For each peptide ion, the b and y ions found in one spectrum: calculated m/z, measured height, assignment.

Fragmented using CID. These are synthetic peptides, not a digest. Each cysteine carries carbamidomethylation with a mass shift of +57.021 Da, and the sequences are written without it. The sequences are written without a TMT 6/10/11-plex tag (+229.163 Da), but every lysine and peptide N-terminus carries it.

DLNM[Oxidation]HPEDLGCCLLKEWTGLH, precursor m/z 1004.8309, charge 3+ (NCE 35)
326.1823 4 y(3)
345.1971 15 b(1)
427.2299 7 y(4)
458.2812 4 b(2)
572.3242 11 b(3)
599.2740 11 b(8)++
613.3093 15 y(5)
655.8160 11 b(9)++
663.3926 7 y(9)++
684.3268 7 b(10)++
719.3596 7 b(4)
742.3519 11 y(6)
764.3421 11 b(11)++
823.4232 11 y(11)++
844.3574 7 b(12)++
851.9340 15 y(12)++
856.4185 37 b(5)
900.8995 22 b(13)++
908.4760 59 y(13)++
953.4712 74 b(6)
957.4415 22 b(14)++
965.9894 22 y(14)++
1030.5107 4 y(15)++
1079.0371 52 y(16)++
1082.5138 7 b(7)
1099.6097 19 y(7)
1136.0704 22 b(15)++
1147.5667 7 y(17)++
1197.5408 26 b(8)
1200.5918 30 b(16)++
1212.6938 11 y(8)
1221.0844 4 y(18)++
1278.1057 7 y(19)++
1293.6313 11 b(17)++
1310.6249 4 b(9)
1325.7778 7 y(9)
1334.6478 15 y(20)++
1344.1553 11 b(18)++
1367.6462 4 b(10)
1372.6660 19 b(19)++
1429.2080 100 b(20)++
1485.8086 4 y(10)
1702.8606 4 y(12)
1815.9447 7 y(13)

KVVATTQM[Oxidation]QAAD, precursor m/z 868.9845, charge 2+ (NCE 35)
593.8817 10 b(7)++
667.3994 12 b(8)++
686.4965 6 b(2)
731.4286 54 b(9)++
766.9471 96 b(10)++
780.3193 4 y(7)
785.5649 8 b(3)
802.4658 100 b(11)++
856.6021 8 b(4)
957.6497 8 b(5)
1058.6974 6 b(6)
1186.7560 10 b(7)
1333.7914 4 b(8)

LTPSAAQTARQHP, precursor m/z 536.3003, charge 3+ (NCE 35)
343.2543 1 b(1)
419.2199 1 y(7)++
444.3019 3 b(2)
454.7385 2 y(8)++
490.2570 1 y(9)++
608.3263 3 y(5)
613.8564 9 b(10)++
628.3867 3 b(4)
677.8857 55 b(11)++
699.4238 10 b(5)
709.3740 5 y(6)
746.4151 100 b(12)++
770.4610 5 b(6)
837.4326 2 y(7)
898.5195 1 b(7)

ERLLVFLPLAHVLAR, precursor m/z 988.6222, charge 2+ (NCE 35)
359.2401 5 y(3)
458.3085 5 y(4)
495.3164 2 y(9)++
515.3139 8 b(2)
550.8551 14 b(7)++
568.8506 2 y(10)++
595.3674 3 y(5)
599.3815 6 b(8)++
618.3848 3 y(11)++
628.3979 5 b(3)
655.9235 9 b(9)++
666.4045 6 y(6)
691.4421 64 b(10)++
741.4821 8 b(4)
759.9716 65 b(11)++
779.4886 18 y(7)
809.5057 100 b(12)++
840.5505 14 b(5)
866.0478 23 b(13)++
876.5414 29 y(8)
901.5663 20 b(14)++
1100.7029 17 b(7)
1136.6938 30 y(10)
1197.7557 23 b(8)
1235.7623 20 y(11)
1310.8397 8 b(9)
1348.8463 20 y(12)
1381.8768 30 b(10)
1461.9304 23 y(13)
1518.9358 6 b(11)
1618.0315 3 y(14)
1731.0883 5 b(13)
1802.1254 24 b(14)

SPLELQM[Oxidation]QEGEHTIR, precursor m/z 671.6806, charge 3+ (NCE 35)
288.2030 10 y(2)
317.2022 10 b(1)
356.6905 10 y(6)++
389.2507 19 y(3)
526.3096 33 y(4)
527.3391 24 b(3)
558.7587 24 y(9)++
622.7880 10 y(10)++
655.3522 19 y(5)
656.3817 100 b(4)
712.3737 48 y(6)
769.4657 43 b(5)
812.8956 19 b(12)++
841.4163 43 y(7)
848.9198 10 y(14)++
863.4194 14 b(13)++
897.5243 48 b(6)
919.9614 14 b(14)++
969.4749 29 y(8)
1044.5597 10 b(7)
1116.5103 14 y(9)

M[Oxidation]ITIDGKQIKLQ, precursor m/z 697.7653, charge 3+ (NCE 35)
636.9238 100 y(7)++
801.5032 8 y(10)++
819.4484 23 b(5)
858.0452 8 y(11)++
858.5610 8 y(5)

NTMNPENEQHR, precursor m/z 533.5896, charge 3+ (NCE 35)
175.1190 5 y(1)
312.1779 8 y(2)
342.1646 7 y(5)++
344.2131 3 b(1)
406.6859 2 y(6)++
440.2365 13 y(3)
445.2608 25 b(2)
455.2123 69 y(7)++
512.2338 82 y(8)++
569.2791 9 y(4)
576.3013 30 b(3)
577.7540 38 y(9)++
628.2778 5 y(10)++
683.3220 57 y(5)
690.3442 100 b(4)
712.8250 9 b(10)++
812.3646 5 y(6)
909.4173 23 y(7)
916.4396 6 b(6)
1023.4603 2 y(8)

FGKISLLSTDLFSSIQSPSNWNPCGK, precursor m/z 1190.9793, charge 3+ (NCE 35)
376.2757 11 y(1)
377.2386 2 b(1)
433.2972 5 y(2)
452.8047 2 b(4)++
495.7551 3 y(6)++
593.3278 5 y(3)
609.4047 3 b(7)++
644.8189 7 y(9)++
652.9208 1 b(8)++
688.3350 6 y(10)++
690.3806 53 y(4)
703.4446 4 b(9)++
752.3643 9 y(11)++
760.9581 25 b(10)++
791.5180 4 b(3)
804.4235 30 y(5)
808.9062 2 y(12)++
817.5001 22 b(11)++
852.4223 5 y(13)++
891.0343 25 b(12)++
904.6021 5 b(4)
934.5503 9 b(13)++
969.4725 28 y(15)++
978.0663 17 b(14)++
990.5029 19 y(6)
991.6341 8 b(5)
1026.0145 58 y(16)++
1034.6084 25 b(15)++
1083.5280 25 y(17)++
1098.6377 45 b(16)++
1104.5458 13 y(7)
1134.0519 18 y(18)++
1142.1537 100 b(17)++
1177.5679 5 y(19)++
1217.8022 8 b(7)
1234.1099 6 y(20)++
1288.6306 72 y(9)
1290.6519 6 y(21)++
1291.2175 26 b(20)++
1304.8342 5 b(8)
1334.1680 2 y(22)++
1375.6626 37 y(10)
1384.2572 53 b(21)++
1390.7100 3 y(23)++
1405.8820 5 b(9)
1441.2787 85 b(22)++
1489.8051 3 b(23)++
1503.7212 20 y(11)
1520.9088 9 b(10)
1569.3389 2 y(24)++
1569.8203 9 b(24)++
1597.8496 4 y(25)++
1598.3311 15 b(25)++
1616.8053 9 y(12)
1633.9929 6 b(11)
1703.8373 5 y(13)
1781.0613 11 b(12)
1790.8693 11 y(14)
1868.0934 3 b(13)
1937.9377 5 y(15)
1955.1254 3 b(14)

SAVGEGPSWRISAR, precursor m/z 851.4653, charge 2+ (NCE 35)
317.2022 7 b(1)
333.1881 3 y(3)
388.2393 15 b(2)
446.2722 8 y(4)
486.7723 3 y(8)++
487.3078 20 b(3)
515.2831 10 y(9)++
544.3292 14 b(4)
602.3733 2 y(5)
608.3151 2 y(11)++
628.8329 7 b(10)++
657.8493 5 y(12)++
673.3718 100 b(5)
685.3749 3 b(11)++
693.3679 8 y(13)++
728.8909 4 b(12)++
730.3933 12 b(6)
764.4095 38 b(13)++
788.4526 5 y(6)
827.4460 13 b(7)
875.4846 1 y(7)
914.4781 5 b(8)
972.5374 5 y(8)
1029.5588 70 y(9)
1100.5574 3 b(9)
1158.6014 3 y(10)
1215.6229 7 y(11)
1256.6584 7 b(10)
1314.6913 2 y(12)
1369.7426 4 b(11)
1385.7284 2 y(13)
1456.7745 3 b(12)
1527.8118 20 b(13)